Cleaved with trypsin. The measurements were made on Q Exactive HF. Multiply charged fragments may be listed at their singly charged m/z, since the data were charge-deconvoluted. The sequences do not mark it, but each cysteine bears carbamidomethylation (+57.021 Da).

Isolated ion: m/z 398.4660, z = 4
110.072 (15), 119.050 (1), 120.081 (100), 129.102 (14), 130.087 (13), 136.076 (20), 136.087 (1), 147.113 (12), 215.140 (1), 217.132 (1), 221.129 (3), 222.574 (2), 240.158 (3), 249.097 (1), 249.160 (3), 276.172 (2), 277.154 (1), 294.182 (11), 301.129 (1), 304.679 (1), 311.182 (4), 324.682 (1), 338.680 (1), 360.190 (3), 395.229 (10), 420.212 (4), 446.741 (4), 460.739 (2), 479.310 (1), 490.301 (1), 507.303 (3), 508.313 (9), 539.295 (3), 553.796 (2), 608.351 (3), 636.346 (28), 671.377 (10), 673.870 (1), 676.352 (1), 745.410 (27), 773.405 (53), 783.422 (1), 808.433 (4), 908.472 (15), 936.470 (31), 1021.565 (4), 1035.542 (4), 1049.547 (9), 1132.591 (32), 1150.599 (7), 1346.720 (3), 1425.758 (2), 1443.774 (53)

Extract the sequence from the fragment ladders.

Charge 4+ and m/z 398.4660 put the neutral mass of the precursor at 1589.835 Da.

y ladder from the C-terminus, baseline water + proton = 19.018:
y1 147.113: +128.095 = K
y2 294.182: +147.069 = F
y3 395.229: +101.047 = T
y4 508.313: +113.084 = L/I
y5 671.377: +163.064 = Y
y6 808.433: +137.056 = H
y(n) 1346.720: +538.287 = a gap that this step does not resolve
y(n) 1443.774: +97.054 = P
From the end of the y ladder to the whole peptide (MH+): 147.07 = F

Together the steps give FP[538.287 Da]HYLTFK, with each open stretch written as its mass. Read L as L or I.

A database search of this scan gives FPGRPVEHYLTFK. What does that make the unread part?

GRPVE accounts for the 538.287 gap (calc. 538.286).
The whole peptide comes to 1589.835 Da, against 1589.835 measured.

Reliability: 99%
Matched peaks:
- imm(H), 110.072
- imm(F), 120.081
- y1-H2O, 129.102
- y1-NH3, 130.087
- imm(Y), 136.076
- y1, 147.113
- internal-LT, 215.140
- a2, 217.132
- y2-H2O, 276.172
- y2-NH3, 277.154
- y2, 294.182
- internal-HY, 301.129
- internal-PGR, 311.182
- y3, 395.229
- b8 2+, 460.739
- y4-H2O, 490.301
- internal-PGRPV, 507.303
- y4, 508.313
- y10-H2O 2+, 636.346
- y5, 671.377
- y11 2+, 673.870
- b7, 783.422
- y6, 808.433
- y11, 1346.720
- y12-H2O, 1425.758
- y12, 1443.774